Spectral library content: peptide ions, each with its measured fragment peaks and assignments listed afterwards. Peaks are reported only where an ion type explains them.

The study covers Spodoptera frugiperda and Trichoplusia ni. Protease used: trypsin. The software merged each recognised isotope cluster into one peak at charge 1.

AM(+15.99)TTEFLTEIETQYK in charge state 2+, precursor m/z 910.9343
120.081/24 "imm. F",129.102/21 "y1-H2O",130.087/14 "y1-NH3",136.076/10 "imm. Y",147.113/22 "y1"
155.082/19 "b2-CH4SO",185.092/31 "int(TT-H2O)",197.129/11 "int(LT-H2O)",203.103/9 "int(TT)",212.103/7 "int(TQ-H2O)"
213.087/10 "int(TE-H2O)",215.139/11 "int(LT)",219.080/100 "b2",230.114/18 "int(TQ)",231.079/6 "int(M(+15.99)T-H2O)"
231.098/19 "int(TE)",243.134/15 "int(EI)",249.091/12 "int(M(+15.99)T)",256.128/23 "b3-CH4SO",277.117/9 "int(EF)"
302.117/17 "b3-H2O",310.176/45 "y2",320.127/26 "b3",326.169/11 "int(LTE-H2O)",341.146/12 "int(ETQ-H2O)"
344.181/16 "int(LTE)",359.154/13 "int(ETQ)",378.167/12 "int(TEF)",393.176/7 "int(TQY)",403.164/25 "b4-H2O"
420.225/12 "y3-H2O",421.212/20 "y3-NH3",438.236/19 "y3",491.251/10 "int(TEFL)",532.207/13 "b5-H2O"
539.283/64 "y4",650.314/14 "y5-H2O",668.326/44 "y5",679.276/6 "b6-H2O",781.409/36 "y6"
1011.499/61 "y8",1124.585/39 "y9",1271.653/36 "y10",1400.696/16 "y11",1501.739/11 "y12"
Assignment confidence: 99%

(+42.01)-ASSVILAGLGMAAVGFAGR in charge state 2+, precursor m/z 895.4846
120.081/30 "imm. F",158.093/3 "y1-NH3",171.113/4 "int(GL)",175.118/22 "y1",185.128/3 "int(LA)"
187.108/2 "int(SV)",199.180/4 "int(IL-CO)",213.159/3 "int(VI)",227.174/3 "int(IL)",232.140/11 "y2"
270.108/53 "b3-H2O",286.150/2 "y3-NH3",288.119/15 "b3",303.178/11 "y3",359.191/3 "a4"
369.176/97 "b4-H2O",375.202/3 "int(AVGF)",387.187/100 "b4",450.247/10 "y4",500.271/90 "b5"
507.268/30 "y5",606.336/14 "y6",613.356/41 "b6",677.374/16 "y7",684.391/18 "b7"
741.414/14 "b8",748.410/16 "y8",879.449/17 "y9",911.521/2 "b10",912.525/3 "b10 isotope"
936.470/87 "y10",1049.553/23 "y11",1106.572/85 "y12",1177.609/54 "y13",1290.698/37 "y14"
1403.777/21 "y15"
Assignment confidence: 99%